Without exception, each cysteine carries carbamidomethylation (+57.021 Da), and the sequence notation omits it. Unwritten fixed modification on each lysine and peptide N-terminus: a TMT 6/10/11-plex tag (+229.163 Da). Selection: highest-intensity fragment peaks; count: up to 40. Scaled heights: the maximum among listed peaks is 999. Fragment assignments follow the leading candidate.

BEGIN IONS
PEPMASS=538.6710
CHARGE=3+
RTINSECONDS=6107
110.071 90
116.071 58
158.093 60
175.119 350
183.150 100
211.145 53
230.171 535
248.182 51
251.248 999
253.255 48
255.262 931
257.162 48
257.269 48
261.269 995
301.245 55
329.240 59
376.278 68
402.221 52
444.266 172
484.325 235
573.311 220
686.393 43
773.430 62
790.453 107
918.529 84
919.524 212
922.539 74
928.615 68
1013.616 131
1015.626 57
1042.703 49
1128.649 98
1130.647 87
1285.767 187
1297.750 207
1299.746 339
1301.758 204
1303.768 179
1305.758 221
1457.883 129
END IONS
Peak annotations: 175.119 -> y(1), 484.325 -> y(4), 928.615 -> y(6), 1285.767 -> y(9), 329.240 -> b(1), 444.266 -> b(2), 573.311 -> b(3), 686.393 -> b(4), 773.430 -> b(5), 158.093 -> y(1)-NH3, 257.162 -> y(2)-NH3, 301.245 -> a(1), 230.171 -> intact tag
Candidate: VDELSKPIVR, high
Intensity explained: 27%
Bond coverage: 7 of 9
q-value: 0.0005
From protein: Uncharacterized protein (MGAL_10B001231, A0A8B6GDL8)
Species: Mytilus galloprovincialis
Neutral mass: 1612.991 Da
Residues the ladder does not order: P7-V9

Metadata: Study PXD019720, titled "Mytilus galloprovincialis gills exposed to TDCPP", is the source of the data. The biological source of the sample is Mytilus galloprovincialis. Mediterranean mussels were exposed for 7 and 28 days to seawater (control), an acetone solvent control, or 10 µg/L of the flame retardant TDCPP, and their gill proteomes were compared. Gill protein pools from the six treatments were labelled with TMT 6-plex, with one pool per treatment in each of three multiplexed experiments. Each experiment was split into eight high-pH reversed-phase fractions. The sample: run type: fraction series; material: gills; mixed conditions: control, solvent control (acetone) and TDCPP 10 µg/L at 7 and 28 days; extract: high pH reversed-phase peptide fraction; fraction: fraction 5. The digest was prepared with trypsin. Data were collected on LTQ Orbitrap Elite.